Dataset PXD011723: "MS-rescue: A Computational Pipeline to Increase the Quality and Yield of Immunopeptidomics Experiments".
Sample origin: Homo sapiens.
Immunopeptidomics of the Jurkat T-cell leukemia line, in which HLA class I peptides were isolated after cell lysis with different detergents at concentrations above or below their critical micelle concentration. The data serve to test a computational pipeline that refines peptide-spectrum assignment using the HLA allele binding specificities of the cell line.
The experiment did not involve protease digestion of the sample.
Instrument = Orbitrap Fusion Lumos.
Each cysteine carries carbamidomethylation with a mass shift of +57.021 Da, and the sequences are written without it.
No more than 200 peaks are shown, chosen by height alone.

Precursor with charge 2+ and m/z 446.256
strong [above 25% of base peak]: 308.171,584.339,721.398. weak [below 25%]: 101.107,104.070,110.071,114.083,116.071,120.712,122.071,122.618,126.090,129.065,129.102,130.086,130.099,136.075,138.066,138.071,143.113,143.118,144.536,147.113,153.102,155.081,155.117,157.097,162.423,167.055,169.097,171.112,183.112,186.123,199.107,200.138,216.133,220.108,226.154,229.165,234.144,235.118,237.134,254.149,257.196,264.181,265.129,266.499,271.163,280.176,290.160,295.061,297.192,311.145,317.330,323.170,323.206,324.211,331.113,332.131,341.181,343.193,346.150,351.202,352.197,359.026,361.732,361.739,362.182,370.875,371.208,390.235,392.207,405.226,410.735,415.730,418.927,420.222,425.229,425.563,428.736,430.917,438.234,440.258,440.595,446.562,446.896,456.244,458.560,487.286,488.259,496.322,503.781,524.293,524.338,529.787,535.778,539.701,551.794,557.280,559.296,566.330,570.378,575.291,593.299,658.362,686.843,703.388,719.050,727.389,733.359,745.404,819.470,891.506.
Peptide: AVHPPGVSK
Estimated confidence: secure
Also possible: none
Modifications: none
Formula: C40H66N12O11
Theoretical neutral mass: 890.4974 Da
Explained intensity: 76%
Bond coverage: 8 of 8
Taxon: Homo sapiens
Measured neutral mass: 890.497 Da
Residues the ladder does not order: none
Peaks accounted for: 147.113 is y1; 234.144 is y2; 390.235 is y4; 487.286 is y5; 584.339 is y6; 721.398 is y7; 410.735 is y8++; 171.112 is b2; 308.171 is b3; 405.226 is b4; 559.296 is b6; 658.362 is b7; 745.404 is b8; 129.102 is y1-H2O; 130.086 is y1-NH3; 216.133 is y2-H2O; 566.330 is y6-H2O; 703.388 is y7-H2O; 352.197 is y7-H2O++; 153.102 is b2-H2O; 290.160 is b3-H2O; 727.389 is b8-H2O; 143.118 is a2; 280.176 is a3; 891.506 is precursor; 155.081 is internal PG; 157.097 is internal GV; 235.118 is internal HP; 237.134 is internal VH; 254.149 is internal PGV; 341.181 is internal PGVS; 351.202 is internal PPGV; 438.234 is internal PPGVS; 101.107 is immonium K; 110.071 is immonium H